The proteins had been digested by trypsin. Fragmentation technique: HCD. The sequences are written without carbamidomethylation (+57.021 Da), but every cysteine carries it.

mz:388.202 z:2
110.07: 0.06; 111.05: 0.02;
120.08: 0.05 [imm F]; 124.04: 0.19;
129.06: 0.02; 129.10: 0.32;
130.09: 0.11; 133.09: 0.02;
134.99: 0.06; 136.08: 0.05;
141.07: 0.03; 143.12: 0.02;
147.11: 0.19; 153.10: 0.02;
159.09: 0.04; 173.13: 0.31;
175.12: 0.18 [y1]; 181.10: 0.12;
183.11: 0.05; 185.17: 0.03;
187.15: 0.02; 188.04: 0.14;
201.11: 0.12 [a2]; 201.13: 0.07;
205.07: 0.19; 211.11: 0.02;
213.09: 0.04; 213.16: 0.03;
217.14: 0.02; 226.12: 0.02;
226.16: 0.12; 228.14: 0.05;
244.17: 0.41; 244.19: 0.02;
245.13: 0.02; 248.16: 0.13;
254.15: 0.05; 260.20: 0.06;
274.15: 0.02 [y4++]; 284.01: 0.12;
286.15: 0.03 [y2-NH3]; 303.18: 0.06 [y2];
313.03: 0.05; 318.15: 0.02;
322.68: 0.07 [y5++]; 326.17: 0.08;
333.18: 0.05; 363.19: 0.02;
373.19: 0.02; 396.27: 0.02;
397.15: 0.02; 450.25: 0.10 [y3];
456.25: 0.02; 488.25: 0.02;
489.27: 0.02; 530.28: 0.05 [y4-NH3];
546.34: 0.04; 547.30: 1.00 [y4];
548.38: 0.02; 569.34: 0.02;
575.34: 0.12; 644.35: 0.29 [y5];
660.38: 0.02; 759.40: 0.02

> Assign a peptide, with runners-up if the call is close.
1) MPPFQR [0.99]

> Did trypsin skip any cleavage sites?
Count: 0.

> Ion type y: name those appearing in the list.
y1, y2, y3, y4 and y5.

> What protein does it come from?
Protein PALS2 (PALS2, Q9NZW5), residues 333 to 338.

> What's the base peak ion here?
m/z 547.30, ion y4, the last 4 residues (PFQR), charge 1+.